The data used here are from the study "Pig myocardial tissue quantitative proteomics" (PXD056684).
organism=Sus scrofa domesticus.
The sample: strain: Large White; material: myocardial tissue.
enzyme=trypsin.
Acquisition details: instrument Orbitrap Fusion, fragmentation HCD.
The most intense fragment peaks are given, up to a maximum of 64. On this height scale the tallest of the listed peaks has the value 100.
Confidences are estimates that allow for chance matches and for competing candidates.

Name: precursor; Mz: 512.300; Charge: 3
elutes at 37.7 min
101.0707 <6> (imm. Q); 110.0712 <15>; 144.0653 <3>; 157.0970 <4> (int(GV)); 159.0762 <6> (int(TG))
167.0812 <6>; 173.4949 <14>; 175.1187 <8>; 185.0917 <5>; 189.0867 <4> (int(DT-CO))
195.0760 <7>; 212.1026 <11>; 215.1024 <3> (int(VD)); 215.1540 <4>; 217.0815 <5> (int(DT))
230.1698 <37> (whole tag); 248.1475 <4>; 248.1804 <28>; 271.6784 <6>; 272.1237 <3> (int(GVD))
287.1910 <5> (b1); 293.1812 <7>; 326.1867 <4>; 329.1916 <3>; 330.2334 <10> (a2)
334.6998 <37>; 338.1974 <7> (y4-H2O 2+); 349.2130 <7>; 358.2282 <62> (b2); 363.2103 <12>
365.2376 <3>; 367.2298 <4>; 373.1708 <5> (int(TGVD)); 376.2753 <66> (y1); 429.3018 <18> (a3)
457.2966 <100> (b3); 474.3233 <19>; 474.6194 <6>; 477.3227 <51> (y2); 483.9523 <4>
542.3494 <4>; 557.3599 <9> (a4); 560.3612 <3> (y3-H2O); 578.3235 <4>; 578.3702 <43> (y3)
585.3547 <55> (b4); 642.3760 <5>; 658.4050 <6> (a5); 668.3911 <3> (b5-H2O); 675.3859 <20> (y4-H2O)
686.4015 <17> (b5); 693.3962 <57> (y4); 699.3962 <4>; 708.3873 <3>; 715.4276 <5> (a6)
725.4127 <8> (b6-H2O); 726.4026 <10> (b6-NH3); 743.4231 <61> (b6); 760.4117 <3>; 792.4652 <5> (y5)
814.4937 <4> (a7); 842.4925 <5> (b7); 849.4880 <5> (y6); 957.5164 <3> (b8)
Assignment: [+229.1629]-GAVQTGVDTTK[+229.1629]
Confidence: confident
Other candidates: none close
Elemental formula: C60[13C]8H117N15[15N]2O22; Matched intensity: 75%; Cleavages seen: 10 of 10; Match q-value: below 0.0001; Order not shown by the fragments: none